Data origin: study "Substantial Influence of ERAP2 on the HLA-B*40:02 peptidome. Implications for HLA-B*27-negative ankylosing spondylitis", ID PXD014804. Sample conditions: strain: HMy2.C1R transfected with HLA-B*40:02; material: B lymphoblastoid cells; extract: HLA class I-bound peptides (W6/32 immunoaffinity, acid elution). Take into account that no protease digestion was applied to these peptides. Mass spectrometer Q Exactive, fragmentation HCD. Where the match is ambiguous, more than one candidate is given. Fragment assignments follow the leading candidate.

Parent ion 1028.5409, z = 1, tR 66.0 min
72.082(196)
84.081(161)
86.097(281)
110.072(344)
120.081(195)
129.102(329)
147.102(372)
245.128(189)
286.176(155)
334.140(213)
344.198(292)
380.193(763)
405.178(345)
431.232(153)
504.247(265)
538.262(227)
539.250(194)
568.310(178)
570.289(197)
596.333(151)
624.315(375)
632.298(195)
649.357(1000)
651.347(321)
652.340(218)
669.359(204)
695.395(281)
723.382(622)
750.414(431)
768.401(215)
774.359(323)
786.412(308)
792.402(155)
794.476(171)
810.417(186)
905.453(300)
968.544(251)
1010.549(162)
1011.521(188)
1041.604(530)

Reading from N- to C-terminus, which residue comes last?
Leucine or isoleucine, symbol L/I.

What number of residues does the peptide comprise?
Residues: 9.

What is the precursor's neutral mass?
The m/z less the proton mass (1.00728), all multiplied by 1, is 1027.534 Da.

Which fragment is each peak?
649.357: y6
786.412: y7
380.193: b3
624.315: b5
723.382: b6
810.417: b7
768.401: y7-H2O
792.402: b7-H2O
1011.521: precursor-NH3
245.128: int PF
344.198: int PFV
431.232: int PFVS
72.082: imm V
86.097: imm L/I
110.072: imm H
120.081: imm F

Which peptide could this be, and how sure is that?
LEHPFVSSI
Conf.: high, 99%
Competing matches: nothing close